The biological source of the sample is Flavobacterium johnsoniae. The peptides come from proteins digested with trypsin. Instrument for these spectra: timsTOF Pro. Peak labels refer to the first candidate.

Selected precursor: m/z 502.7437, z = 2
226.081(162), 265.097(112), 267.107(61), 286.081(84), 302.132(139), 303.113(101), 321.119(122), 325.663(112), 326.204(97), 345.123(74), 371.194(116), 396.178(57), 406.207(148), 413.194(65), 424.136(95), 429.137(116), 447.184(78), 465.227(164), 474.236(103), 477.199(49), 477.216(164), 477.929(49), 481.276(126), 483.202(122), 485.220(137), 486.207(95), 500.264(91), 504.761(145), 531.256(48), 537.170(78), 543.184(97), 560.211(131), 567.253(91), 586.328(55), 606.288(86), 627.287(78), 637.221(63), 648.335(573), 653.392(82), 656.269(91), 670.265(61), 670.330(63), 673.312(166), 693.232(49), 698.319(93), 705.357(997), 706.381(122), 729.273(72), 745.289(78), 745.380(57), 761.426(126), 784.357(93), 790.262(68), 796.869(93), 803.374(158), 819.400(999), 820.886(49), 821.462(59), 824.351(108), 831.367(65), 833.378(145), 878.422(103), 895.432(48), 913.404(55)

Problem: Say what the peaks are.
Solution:
648.335 y5
705.357 y6
819.400 y7
474.236 y8++
745.289 b7
465.227 y8-H2O++
303.113 internal-NGM
371.194 internal-QEI

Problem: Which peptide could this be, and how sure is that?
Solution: GQNGMQEIK
Confidence: 0.99
Runners-up: nothing close

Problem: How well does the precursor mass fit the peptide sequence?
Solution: The deviation from the calculated m/z of 502.7451 is -2.8 ppm.